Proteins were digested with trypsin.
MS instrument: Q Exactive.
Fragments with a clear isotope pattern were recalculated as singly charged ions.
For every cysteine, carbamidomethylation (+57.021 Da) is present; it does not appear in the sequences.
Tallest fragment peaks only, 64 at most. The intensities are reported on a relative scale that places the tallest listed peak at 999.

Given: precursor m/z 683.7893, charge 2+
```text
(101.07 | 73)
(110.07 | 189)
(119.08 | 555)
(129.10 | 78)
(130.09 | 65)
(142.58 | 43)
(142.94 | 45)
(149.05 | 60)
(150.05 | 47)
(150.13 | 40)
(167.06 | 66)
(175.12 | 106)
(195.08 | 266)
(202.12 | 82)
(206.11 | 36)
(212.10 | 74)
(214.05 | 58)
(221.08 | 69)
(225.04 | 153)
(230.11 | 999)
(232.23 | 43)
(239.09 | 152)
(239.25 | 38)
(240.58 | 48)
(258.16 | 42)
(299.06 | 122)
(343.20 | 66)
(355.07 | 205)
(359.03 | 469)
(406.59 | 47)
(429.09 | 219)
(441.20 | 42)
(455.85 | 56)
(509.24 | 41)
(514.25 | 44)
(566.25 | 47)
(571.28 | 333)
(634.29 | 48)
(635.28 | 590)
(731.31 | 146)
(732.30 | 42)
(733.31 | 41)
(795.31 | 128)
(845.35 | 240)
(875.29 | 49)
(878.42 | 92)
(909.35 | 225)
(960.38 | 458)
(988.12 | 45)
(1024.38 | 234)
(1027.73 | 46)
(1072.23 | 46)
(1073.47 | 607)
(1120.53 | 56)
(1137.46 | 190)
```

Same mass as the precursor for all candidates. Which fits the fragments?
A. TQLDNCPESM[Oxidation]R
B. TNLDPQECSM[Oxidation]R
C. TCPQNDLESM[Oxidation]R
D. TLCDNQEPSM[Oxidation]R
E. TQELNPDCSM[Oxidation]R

Answer: A (TQLDNCPESM[Oxidation]R).

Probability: 99%
Matched peaks: b2 (230.11), y9-CH4SO (1073.47), y5 (635.28), y8-CH4SO (960.38), y5-CH4SO (571.28), y7-CH4SO (845.35), y8 (1024.38), y7 (909.35), y9 (1137.46), y6-CH4SO (731.31), y6 (795.31), y1 (175.12), a2 (202.12), b2-H2O (212.10), Imm-Q (101.07), b3 (343.20), y2-CH4SO (258.16), b6 (732.30), b4-NH3 (441.20)